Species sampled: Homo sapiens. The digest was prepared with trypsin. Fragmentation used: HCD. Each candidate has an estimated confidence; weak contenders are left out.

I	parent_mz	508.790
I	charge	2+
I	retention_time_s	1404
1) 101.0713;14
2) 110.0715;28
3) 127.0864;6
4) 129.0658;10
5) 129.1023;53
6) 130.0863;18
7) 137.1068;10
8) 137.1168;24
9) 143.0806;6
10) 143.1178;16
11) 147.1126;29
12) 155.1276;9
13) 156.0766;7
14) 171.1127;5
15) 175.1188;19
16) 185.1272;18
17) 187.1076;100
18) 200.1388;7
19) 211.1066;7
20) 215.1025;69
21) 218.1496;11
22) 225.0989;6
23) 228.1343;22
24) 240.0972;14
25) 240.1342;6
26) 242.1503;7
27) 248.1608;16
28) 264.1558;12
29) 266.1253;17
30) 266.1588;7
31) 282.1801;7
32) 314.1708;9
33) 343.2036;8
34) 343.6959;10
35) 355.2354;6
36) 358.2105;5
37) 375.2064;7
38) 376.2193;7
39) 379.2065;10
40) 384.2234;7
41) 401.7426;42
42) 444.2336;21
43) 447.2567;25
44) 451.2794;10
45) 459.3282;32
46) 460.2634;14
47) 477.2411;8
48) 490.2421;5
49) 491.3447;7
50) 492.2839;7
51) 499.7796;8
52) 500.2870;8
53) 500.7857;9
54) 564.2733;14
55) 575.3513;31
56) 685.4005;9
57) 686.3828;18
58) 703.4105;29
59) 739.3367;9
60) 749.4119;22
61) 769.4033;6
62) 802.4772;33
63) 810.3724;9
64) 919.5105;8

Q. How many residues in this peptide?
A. It has 9 residues.

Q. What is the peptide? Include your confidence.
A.
1. DVVQKAQTK (prob. 99%)

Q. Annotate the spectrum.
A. 147.1126 = y1, 248.1608 = y2, 376.2193 = y3, 447.2567 = y4, 575.3513 = y5, 703.4105 = y6, 802.4772 = y7, 401.7426 = y7^2, 451.2794 = y8^2, 215.1025 = b2, 314.1708 = b3, 129.1023 = y1-18, 130.0863 = y1-17, 358.2105 = y3-18, 685.4005 = y6-18, 686.3828 = y6-17, 343.2036 = y6-18^2, 343.6959 = y6-17^2, 187.1076 = a2, 200.1388 = KA internal, 228.1343 = VQ internal, 101.0713 = Imm-Q